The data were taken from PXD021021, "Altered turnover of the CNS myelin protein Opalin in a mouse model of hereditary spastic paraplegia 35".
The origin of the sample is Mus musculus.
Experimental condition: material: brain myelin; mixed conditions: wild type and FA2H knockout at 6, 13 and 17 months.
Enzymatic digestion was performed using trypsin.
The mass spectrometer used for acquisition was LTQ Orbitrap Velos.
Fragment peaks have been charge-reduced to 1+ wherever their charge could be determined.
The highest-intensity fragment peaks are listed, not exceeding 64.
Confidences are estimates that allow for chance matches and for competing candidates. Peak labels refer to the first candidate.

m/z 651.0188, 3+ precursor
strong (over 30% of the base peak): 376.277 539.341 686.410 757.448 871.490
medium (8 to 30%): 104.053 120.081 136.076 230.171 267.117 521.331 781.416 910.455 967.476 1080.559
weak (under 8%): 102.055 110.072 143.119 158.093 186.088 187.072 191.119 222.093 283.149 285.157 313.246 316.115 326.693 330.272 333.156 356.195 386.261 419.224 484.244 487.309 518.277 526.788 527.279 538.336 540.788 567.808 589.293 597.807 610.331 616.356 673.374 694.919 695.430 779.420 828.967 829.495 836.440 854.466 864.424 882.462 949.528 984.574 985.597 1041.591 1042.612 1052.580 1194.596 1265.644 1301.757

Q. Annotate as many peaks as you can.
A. 376.277: y1+ +K(+229.16) | 539.341: y2+ +Y | 686.410: y3+ +F | 757.448: y4+ +A | 871.490: y5+ +N | 984.574: y6+ +L | 1041.591: y7+ +G | 828.967: y10++ +K(+229.16)EE | 326.693: b3++ +MYK(+229.16) | 781.416: b4+ +E | 910.455: b5+ +E | 967.476: b6+ +G | 484.244: b6++ | 1080.559: b7+ +L | 540.788: b7++ | 1194.596: b8+ +N | 597.807: b8++ | 1265.644: b9+ +A | 521.331: y2-H2O+ | 854.466: y5-NH3+ | 589.293: b8-NH3++ | 267.117: a2+ | 882.462: a5+ | 158.093: internal NA-CO | 186.088: internal NA | 187.072: internal EG | 285.157: internal GLN | 316.115: internal EEG | 333.156: internal NAF | 356.195: internal GLNA | 487.309: internal K(+229.16)E | 616.356: internal K(+229.16)EE | 673.374: internal K(+229.16)EEG | 779.420: internal YK(+229.16)EE | 102.055: imm E | 104.053: imm M | 120.081: imm F | 136.076: imm Y | 230.171: intact tag

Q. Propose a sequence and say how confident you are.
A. MYK(+229.16)EEGLNAFYK(+229.16)
Probability correct: 99%
Other candidates: none close

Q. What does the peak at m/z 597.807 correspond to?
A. m/z: 597.807 | Ion: b8++ | Description: the first 8 residues (MYKEEGLN), charge 2+